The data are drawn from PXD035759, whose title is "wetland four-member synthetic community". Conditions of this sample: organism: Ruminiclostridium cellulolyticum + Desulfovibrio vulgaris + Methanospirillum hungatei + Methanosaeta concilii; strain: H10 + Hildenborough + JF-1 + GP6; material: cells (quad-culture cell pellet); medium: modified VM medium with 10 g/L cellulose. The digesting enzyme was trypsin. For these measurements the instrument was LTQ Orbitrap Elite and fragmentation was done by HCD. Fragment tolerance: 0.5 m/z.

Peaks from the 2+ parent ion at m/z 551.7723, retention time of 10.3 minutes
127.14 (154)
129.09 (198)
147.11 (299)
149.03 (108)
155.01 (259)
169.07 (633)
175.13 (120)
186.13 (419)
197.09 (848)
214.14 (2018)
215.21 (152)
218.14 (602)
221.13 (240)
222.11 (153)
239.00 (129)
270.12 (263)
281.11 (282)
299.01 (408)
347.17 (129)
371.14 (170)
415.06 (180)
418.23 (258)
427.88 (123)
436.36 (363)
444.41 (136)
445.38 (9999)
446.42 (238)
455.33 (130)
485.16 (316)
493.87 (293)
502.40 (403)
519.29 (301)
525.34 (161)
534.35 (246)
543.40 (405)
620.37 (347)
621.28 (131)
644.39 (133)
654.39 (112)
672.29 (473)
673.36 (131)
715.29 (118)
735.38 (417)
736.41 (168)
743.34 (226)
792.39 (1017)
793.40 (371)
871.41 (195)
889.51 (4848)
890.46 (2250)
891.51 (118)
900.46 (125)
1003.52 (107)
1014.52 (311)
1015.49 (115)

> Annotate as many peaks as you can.
147.11,y1 +K
218.14,y2 +A
347.17,y3 +E
418.23,y4 +A
519.29,y5 +T
620.37,y6 +T
735.38,y7 +D
792.39,y8 +G
889.51,y9 +P
445.38,y9++
214.14,b2 +VN
436.36,y9-H2O++
197.09,b2-NH3
186.13,a2
621.28,y6 iso1
736.41,y7 iso1
793.40,y8 iso1
890.46,y9 iso1

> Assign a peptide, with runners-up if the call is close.
  VNPGDTTAEAK | 0.99

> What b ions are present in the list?
b2.

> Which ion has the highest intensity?
m/z 445.38 is labelled y9++, which refers to the last 9 residues (PGDTTAEAK), charge 2+.